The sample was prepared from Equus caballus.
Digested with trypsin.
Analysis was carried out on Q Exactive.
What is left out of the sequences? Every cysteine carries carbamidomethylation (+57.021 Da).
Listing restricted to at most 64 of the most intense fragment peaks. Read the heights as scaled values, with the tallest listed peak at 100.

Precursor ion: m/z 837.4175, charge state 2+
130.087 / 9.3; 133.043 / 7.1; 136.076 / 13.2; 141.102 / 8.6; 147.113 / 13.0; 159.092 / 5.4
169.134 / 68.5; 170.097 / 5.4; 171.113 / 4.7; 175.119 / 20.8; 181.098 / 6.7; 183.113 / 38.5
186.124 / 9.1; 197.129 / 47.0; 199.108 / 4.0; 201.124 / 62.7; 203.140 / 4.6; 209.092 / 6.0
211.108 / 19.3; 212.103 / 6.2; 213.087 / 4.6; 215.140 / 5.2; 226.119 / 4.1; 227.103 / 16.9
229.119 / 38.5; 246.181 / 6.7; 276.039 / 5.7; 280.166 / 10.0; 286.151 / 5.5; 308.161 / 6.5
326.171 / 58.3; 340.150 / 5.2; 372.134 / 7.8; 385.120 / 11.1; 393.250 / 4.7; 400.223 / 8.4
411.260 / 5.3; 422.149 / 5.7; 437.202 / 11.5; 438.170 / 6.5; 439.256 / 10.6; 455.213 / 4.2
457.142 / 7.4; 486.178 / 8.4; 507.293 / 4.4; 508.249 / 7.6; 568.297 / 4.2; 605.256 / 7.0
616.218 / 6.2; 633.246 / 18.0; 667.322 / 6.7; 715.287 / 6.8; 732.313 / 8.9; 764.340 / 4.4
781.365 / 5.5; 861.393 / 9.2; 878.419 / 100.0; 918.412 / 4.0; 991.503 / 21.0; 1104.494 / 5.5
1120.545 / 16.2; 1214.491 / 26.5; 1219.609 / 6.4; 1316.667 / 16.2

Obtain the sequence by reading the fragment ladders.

The 2+ precursor ion, m/z 837.4175, has neutral mass 1672.820 Da.

The y ions, taken from the C-terminus, build up from water plus a proton (19.018):
y1 147.113: +128.095 = K
y2 246.181: +99.068 = V
y3 393.250: +147.069 = F
y4 507.293: +114.043 = N
y5 667.322: +160.029 = C(+57.02)
y6 781.365: +114.043 = N
y7 878.419: +97.054 = P
y8 991.503: +113.084 = L/I
y9 1120.545: +129.042 = E
y10 1219.609: +99.064 = V
y11 1316.667: +97.058 = P
The last y ion falls 357.16 short of MH+, which corresponds to an unassigned stretch

Start at 1.007 (a proton) and follow the b series from the N-terminus:
b2 229.119: +228.112 = a mass that would fit D + L/I, or E + V, or M + P
b4 455.213: +226.094 = a mass that would fit E + P

Joining the ladders at b 229.119 and y 1316.667: 129.05 = E

Sequence with mass gaps: [228.112 Da]EPVELPNCNFVK. I and L are not distinguished.

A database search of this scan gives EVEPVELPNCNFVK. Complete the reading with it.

The gap of 228.112 is EV, calculated 228.111.
The peptide's calculated mass is 1672.813 Da.

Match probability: 0.99
What each peak is:
147.113: y1
246.181: y2
393.250: y3
507.293: y4
667.322: y5
781.365: y6
878.419: y7
991.503: y8
1120.545: y9
1219.609: y10
1316.667: y11
229.119: b2
455.213: b4
130.087: y1-NH3
764.340: y6-NH3
861.393: y7-NH3
211.108: b2-H2O
340.150: b3-H2O
437.202: b4-H2O
201.124: a2
169.134: int(PV-CO)
197.129: int(PV)
199.108: int(EP-CO)
209.092: int(EP-H2O)
212.103: int(PN)
227.103: int(EP)
308.161: int(VEP-H2O)
326.171: int(VEP)
372.134: int(PNC)
422.149: int(CNF)
439.256: int(PVEL)
486.178: int(PNCN)
633.246: int(PNCNF)
732.313: int(PNCNFV)
133.043: C(cam) immonium